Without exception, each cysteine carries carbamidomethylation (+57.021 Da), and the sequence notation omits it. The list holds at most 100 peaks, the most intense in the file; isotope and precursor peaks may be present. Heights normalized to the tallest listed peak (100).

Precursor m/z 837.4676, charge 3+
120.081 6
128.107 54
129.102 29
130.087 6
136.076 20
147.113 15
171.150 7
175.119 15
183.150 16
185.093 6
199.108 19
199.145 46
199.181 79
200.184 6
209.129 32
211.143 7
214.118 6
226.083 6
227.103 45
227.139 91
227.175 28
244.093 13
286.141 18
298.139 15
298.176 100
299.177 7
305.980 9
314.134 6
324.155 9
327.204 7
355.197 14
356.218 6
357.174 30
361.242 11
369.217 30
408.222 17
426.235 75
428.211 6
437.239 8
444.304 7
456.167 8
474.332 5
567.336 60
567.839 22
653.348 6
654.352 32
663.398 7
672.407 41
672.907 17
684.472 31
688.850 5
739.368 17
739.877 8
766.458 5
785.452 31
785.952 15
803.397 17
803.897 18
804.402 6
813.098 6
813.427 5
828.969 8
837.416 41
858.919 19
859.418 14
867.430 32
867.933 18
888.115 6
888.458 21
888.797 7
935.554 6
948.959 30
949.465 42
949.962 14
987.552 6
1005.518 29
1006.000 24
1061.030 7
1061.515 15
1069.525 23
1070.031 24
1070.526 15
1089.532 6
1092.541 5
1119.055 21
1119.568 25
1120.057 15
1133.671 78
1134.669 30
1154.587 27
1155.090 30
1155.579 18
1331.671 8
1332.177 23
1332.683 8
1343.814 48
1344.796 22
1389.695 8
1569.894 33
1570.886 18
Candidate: [Acetyl]-IAAAGLDVTSPEPLPTNHPLLTLK (0.85) or something else (0.15)
Calculated mass: 2509.3792 Da
Precursor mass error: +0.7 ppm
Matched intensity: 59%
Bonds covered: 14 of 23
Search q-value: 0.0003
Source protein: Glyoxylate reductase/hydroxypyruvate reductase (GRHPR, Q9UBQ7)
Observed mass: 2509.381 Da
Order taken from the database: I1-A2, L6-D7, V8-T9, P11-E12, P13-L14, P15-T16, N17-H18, P19-L20, T22-L23
Assigned peaks: 128.107 a(1), 129.102 y(1)-18, 130.087 y(1)-17, 147.113 y(1), 183.150 internal-PL-28, 185.093 internal-SP, 199.108 internal-PT, 199.145 a(2), 199.181 internal-LL-28, 200.184 internal-LL-28 M+1, 209.129 b(2)-18, 211.143 internal-PL, 214.118 internal-AAA, 227.103 internal-PE, 227.139 b(2), 227.175 internal-LL, 286.141 internal-GLD, 298.176 b(3), 299.177 b(3) M+1, 314.134 internal-SPE, 324.155 internal-PEP, 361.242 y(3), 369.217 b(4), 408.222 b(5)-18, 426.235 b(5), 437.239 internal-PEPL, 474.332 y(4), 567.336 y(10)^2+, 567.839 y(10)^2+ M+1, 654.352 b(7), 663.398 y(12)-18^2+, 672.407 y(12)^2+, 672.907 y(12)^2+ M+1, 684.472 y(6), 785.452 y(14)^2+, 785.952 y(14)^2+ M+1, 828.969 y(15)^2+, 935.554 y(8), 1133.671 y(10), 1134.669 y(10) M+1, 1343.814 y(12), 1569.894 y(14), 1570.886 y(14) M+1

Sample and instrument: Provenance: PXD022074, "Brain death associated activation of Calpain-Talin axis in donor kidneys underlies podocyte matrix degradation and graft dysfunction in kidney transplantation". Sample organism: Homo sapiens. Experimental condition: run type: fraction series; material: kidney cortex biopsy, pooled; fraction: gel slice 16. Digest: trypsin. Measurements were performed with Q Exactive HF as the instrument.